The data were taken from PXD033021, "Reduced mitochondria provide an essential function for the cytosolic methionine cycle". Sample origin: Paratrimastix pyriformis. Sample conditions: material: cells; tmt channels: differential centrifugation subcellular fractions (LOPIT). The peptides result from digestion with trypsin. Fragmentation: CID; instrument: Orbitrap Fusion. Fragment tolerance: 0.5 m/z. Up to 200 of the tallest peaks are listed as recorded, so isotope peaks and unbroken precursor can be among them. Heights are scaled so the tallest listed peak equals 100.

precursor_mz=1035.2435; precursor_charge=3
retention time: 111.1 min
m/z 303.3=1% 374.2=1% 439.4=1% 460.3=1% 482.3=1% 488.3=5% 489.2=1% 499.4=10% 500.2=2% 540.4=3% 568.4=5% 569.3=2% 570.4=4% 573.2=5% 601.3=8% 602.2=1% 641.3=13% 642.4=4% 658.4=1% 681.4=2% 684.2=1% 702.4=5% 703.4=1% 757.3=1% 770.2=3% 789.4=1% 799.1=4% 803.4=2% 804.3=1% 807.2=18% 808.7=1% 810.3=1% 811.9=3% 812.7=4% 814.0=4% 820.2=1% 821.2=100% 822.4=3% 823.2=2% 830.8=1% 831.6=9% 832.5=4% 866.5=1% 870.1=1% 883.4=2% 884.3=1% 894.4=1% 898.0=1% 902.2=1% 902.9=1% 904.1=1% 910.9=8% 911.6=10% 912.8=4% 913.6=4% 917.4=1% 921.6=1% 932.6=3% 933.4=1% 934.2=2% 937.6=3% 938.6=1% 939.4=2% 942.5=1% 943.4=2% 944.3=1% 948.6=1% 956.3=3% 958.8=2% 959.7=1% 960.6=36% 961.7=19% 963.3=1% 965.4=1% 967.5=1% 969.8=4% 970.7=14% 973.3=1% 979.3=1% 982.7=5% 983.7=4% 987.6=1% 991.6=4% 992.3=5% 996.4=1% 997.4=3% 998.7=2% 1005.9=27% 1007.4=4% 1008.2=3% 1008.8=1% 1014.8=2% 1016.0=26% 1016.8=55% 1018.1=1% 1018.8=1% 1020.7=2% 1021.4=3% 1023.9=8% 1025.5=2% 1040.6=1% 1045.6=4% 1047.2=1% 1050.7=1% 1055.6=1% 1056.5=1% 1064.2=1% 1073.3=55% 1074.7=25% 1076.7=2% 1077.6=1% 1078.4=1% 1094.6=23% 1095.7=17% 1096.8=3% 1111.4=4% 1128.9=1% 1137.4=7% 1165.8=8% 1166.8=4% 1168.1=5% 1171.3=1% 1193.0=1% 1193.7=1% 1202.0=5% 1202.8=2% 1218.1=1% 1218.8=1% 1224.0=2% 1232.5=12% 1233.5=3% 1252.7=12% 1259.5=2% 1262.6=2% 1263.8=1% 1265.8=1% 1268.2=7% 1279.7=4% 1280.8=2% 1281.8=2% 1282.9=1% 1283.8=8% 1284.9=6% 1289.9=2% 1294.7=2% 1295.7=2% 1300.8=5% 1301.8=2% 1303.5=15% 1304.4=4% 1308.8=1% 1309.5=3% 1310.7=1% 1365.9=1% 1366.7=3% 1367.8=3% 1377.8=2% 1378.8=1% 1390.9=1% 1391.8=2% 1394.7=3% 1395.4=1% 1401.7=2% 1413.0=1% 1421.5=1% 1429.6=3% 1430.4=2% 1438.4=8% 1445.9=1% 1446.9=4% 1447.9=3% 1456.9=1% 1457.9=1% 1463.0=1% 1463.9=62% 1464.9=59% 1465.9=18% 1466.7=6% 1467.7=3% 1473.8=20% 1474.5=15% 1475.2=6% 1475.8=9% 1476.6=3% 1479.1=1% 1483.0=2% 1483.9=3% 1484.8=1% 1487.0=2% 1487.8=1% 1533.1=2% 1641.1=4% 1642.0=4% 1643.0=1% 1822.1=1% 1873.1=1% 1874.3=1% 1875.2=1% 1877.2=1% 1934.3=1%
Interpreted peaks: 499.4 [y5] | 570.4 [y6 +A] | 641.3 [y7 +A] | 1094.6 [y11] | 1165.8 [y12 +A] | 1279.7 [y13 +N] | 1366.7 [y14 +S] | 1463.9 [y15 +P] | 1016.0 [y18 2+ +PLK[TMT6plex]] | 1137.4 [y20 2+ +EI] | 488.3 [b3 +[TMT6plex]-SGN] | 601.3 [b4 +L] | 702.4 [b5 +T] | 831.6 [b6 +E] | 960.6 [b7 +E] | 1283.8 [b10 +IPL] | 1641.1 [b11 +K[TMT6plex]] | 821.2 [b11 2+] | 1005.9 [b15 2+] | 1111.4 [b17 2+ +PN] | 1232.5 [b19 2+ +LE] | 1303.5 [b21 2+ +AA] | 910.9 [y16 2+ or y24 3+] | 489.2 [b3 M+1] | 500.2 [y5 M+1] | 602.2 [b4 M+1] | 642.4 [y7 M+1] | 703.4 [b5 M+1] | 832.5 [b6 M+1] | 961.7 [b7 M+1] | 1095.7 [y11 M+1] | 1166.8 [y12 M+1] | 1280.8 [y13 M+1] | 1284.9 [b10 M+1] | 1367.8 [y14 M+1] | 1464.9 [y15 M+1] | 1642.0 [b11 M+1]
Call: [TMT6plex]-SGNLTEEIPLK[TMT6plex]PSNAPNLEAAPVGAR
Assignment confidence: confident, 99%
Modified residues: a TMT 6/10/11-plex tag on the N-terminus and a TMT 6/10/11-plex tag on K11; Chemical formula: C130[13C]8H229N35[15N]2O43; Theoretical neutral mass: 3102.7079 Da; Share of listed intensity explained: 48%; Backbone bonds with an ion: 16 of 25; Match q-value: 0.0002; Protein match: t-SNARE coiled-coil homology domain-containing protein (PAPYR_3298, A0ABQ8UV71); Taxon: Paratrimastix pyriformis; Precursor neutral mass: 3102.709 Da; Stretches of unproven order: S1-N3, P9-L10, P16-N17, L18-E19, P22-R26